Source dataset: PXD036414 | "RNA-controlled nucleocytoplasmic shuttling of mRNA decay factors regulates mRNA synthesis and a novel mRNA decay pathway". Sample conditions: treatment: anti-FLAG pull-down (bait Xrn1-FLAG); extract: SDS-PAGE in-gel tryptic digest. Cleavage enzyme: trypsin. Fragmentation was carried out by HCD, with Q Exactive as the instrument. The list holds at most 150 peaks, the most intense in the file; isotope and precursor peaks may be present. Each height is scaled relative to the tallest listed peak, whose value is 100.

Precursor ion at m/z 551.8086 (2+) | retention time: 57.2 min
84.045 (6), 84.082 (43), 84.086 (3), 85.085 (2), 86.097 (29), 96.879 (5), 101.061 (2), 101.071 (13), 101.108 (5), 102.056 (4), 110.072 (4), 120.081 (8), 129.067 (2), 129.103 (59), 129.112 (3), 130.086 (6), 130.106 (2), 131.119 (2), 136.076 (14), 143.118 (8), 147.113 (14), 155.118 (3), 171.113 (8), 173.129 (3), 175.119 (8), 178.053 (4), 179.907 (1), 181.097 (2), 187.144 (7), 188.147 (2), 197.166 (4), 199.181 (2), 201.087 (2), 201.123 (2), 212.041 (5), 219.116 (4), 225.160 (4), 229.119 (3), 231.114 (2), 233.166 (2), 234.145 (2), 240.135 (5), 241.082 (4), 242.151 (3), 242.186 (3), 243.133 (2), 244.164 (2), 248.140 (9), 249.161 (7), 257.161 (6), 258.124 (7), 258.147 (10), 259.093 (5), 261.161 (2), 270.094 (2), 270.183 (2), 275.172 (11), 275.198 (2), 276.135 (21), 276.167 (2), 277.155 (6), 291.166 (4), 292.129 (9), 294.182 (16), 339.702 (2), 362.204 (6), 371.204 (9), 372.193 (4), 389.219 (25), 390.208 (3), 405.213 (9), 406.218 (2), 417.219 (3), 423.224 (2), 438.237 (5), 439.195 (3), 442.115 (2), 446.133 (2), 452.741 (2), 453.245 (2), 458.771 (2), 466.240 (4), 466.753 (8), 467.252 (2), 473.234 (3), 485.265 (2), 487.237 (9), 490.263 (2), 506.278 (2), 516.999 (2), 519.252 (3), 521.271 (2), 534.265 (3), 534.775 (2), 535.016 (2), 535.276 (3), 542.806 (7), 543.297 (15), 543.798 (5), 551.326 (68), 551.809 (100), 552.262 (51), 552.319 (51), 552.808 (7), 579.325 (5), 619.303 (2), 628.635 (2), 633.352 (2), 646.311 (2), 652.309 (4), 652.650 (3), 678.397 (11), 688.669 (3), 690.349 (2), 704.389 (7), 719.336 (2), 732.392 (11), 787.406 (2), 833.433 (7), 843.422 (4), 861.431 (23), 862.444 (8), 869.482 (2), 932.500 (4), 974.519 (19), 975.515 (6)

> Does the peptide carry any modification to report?
No, none to report.

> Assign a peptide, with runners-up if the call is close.
KLELEQAGSK
Estimated probability: 99%
Runners-up: -

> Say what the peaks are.
147.113: y1 +K, 234.145: y2 +S, 291.166: y3 +G, 362.204: y4 +A, 490.263: y5 +Q, 619.303: y6 +E, 732.392: y7 +L, 861.431: y8 +E, 974.519: y9 +L, 242.186: b2 +KL, 869.482: b8, 129.103: y1-H2O, 130.086: y1-NH3, 473.234: y5-NH3, 843.422: y8-H2O, 225.160: b2-NH3, 101.108: a1, 542.806: p-H2O++, 543.297: p-NH3++, 551.809: p++, 84.045: imm. E-H2O, 84.082: imm. K-NH3, 86.097: imm. L/I, 101.071: imm. Q, 102.056: imm. E, 85.085: imm. K-NH3 isotope, 130.106: y1-H2O isotope, 543.798: p-NH3++ isotope, 975.515: y9 isotope

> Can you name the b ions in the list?
b2 and b8.

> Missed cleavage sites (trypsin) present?
1 missed, following K1.

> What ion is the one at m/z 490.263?
m/z 490.263: y5, the last 5 residues (QAGSK), charge 1+.